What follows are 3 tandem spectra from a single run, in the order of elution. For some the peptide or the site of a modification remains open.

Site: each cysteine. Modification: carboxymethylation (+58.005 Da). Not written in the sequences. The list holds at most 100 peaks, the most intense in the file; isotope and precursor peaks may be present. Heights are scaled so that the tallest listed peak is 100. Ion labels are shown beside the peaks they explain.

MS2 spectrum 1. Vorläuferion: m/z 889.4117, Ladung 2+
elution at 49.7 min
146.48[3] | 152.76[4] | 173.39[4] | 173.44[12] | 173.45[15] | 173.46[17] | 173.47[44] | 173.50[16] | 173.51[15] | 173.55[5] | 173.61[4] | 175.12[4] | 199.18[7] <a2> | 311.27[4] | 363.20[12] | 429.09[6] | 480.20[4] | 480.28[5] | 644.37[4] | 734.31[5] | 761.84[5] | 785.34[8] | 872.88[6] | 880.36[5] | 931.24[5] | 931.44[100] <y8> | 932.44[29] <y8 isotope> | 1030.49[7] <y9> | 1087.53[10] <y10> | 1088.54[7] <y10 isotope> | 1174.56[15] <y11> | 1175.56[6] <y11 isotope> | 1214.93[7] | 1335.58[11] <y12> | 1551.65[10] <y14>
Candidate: LLSECSGVPSDVQEEK
Assignment confidence: high
Other contenders: none
Mass error: +0.0 ppm

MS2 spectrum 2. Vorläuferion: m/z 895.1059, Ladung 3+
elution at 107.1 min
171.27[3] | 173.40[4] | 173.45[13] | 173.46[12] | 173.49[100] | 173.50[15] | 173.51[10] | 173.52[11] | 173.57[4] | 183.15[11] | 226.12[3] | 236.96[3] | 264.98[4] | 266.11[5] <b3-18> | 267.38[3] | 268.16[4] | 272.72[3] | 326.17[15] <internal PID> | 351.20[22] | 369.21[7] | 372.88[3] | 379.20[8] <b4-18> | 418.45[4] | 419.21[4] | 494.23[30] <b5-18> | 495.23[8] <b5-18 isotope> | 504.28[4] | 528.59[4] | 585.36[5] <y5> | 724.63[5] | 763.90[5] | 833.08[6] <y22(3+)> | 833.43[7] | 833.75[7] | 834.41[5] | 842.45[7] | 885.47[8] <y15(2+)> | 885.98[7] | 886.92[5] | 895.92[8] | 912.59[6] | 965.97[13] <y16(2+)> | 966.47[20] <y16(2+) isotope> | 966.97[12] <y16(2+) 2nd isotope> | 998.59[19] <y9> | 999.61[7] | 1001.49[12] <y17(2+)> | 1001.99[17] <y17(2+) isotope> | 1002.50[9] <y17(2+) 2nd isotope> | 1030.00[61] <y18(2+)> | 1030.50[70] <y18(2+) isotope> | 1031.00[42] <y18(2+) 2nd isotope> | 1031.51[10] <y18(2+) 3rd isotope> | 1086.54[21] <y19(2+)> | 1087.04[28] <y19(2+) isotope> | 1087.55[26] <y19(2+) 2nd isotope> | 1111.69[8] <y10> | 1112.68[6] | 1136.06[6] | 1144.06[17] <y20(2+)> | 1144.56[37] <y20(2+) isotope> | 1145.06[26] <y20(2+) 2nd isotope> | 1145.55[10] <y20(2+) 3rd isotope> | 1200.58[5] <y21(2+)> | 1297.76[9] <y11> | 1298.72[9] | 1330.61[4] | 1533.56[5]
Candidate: EGPIDLGACNQDDWISAVRPVIEK
Assignment confidence: high
Other contenders: none
Mass error: -0.0 ppm

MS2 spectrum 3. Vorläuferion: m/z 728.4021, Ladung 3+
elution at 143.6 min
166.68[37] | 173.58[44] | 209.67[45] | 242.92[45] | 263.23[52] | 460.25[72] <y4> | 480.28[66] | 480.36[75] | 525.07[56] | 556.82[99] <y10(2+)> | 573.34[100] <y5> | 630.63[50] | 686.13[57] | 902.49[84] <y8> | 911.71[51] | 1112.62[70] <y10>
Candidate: GEGTGVLGSLSLPLSELLVADR
Assignment confidence: low
Other contenders: none

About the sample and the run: The sample under study is from Sus scrofa. Experimental condition: material: vocal fold; treatment: decellularized. Enzyme used for proteolysis: trypsin. Instrument of acquisition: Orbitrap Fusion.